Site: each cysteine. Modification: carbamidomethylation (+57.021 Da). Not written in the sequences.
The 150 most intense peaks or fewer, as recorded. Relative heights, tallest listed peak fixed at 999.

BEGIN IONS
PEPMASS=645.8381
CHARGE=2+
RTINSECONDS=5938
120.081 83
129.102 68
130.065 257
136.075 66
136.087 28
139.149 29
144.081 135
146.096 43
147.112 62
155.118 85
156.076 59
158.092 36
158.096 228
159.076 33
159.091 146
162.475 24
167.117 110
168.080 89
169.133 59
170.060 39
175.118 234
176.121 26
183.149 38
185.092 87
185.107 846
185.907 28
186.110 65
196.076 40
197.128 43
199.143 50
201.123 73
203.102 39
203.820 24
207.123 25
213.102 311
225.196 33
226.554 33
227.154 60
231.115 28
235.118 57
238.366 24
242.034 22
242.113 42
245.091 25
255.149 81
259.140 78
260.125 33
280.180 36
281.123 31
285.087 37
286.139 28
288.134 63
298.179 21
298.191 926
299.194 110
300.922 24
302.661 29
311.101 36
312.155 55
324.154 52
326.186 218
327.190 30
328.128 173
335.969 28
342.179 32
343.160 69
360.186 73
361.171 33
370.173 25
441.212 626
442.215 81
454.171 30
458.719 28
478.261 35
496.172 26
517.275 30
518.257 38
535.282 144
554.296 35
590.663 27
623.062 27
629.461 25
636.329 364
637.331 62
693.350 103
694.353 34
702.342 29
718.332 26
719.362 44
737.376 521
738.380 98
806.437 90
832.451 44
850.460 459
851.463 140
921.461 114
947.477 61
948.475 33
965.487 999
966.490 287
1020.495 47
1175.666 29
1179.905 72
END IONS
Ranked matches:
#1 (+26)-LWDLTTGTTTR, 0.85
#2 something else, 0.15
Share of listed intensity explained: 56%; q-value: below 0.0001; Organism: Homo sapiens; Observed mass: 1289.662 Da
Peak assignments:
965.49,y9
298.19,a2
441.21,b3
737.38,y7
850.46,y8
636.33,y6
966.49,y9 13C
175.12,y1
326.19,b2
159.09,Imm-W
535.28,y5
851.46,y8 13C
299.19,a2 13C
738.38,y7 13C
185.09,int(TT-H2O)
442.22,b3 13C
259.14,y2-NH3
360.19,y3-NH3
637.33,y6 13C
947.48,y9-H2O
832.45,y8-H2O
719.36,y7-H2O
242.11,int(TTG-H2O)
203.10,int(TT)
518.26,y5-NH3
158.09,y1-NH3
554.30,b4
478.26,y4
361.17,int(TTGT)
260.13,int(TTG)
948.48,y9-H2O 13C
159.08,int(TG)
517.28,y5-H2O
327.19,b2 13C
176.12,y1 13C

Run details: The sample was sourced from Homo sapiens. Sample details: strain: OCI-AML5; material: cells. The proteins had been digested by trypsin. Fragment spectra were generated by HCD and measured on Q Exactive HF.